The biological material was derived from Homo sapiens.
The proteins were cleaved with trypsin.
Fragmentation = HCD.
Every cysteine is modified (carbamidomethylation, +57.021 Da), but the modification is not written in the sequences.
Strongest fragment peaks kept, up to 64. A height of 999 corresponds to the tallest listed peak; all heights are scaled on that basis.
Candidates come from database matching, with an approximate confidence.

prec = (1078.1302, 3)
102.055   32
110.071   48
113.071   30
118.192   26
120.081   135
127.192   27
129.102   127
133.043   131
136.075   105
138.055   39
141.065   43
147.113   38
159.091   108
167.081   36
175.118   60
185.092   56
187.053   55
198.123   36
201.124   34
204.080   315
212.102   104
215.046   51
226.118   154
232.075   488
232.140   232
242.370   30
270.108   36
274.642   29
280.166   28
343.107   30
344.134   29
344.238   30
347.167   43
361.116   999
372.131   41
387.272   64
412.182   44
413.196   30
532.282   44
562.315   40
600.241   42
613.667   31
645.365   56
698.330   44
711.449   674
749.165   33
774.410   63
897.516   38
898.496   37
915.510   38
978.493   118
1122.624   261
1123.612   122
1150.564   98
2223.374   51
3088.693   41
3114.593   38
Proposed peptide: CAELPNCLDDLGGFACECATGFELGKDGR
Certainty: 90%
PTMs: only the fixed ones
Formula: C133H206N38O48S4
Monoisotopic mass: 3231.3730 Da
Precursor error: -1.3 ppm
Neutral mass: 3231.369 Da
Order not shown by the fragments: C1-A2, L4-T20, G21-F22, G25-K26
Assignments: 175.12 -> y(1) +R, 232.14 -> y(2) +G, 347.17 -> y(3) +D, 532.28 -> y(5) +GK, 645.37 -> y(6) +L, 774.41 -> y(7) +E, 978.49 -> y(9) +GF, 232.08 -> b(2) +CA, 361.12 -> b(3) +E, 343.11 -> b(3)-H2O, 133.04 -> a(1), 204.08 -> a(2), 212.10 -> internal PN, 372.13 -> internal PNC, 600.24 -> internal PNCLD, 102.06 -> immonium E, 120.08 -> immonium F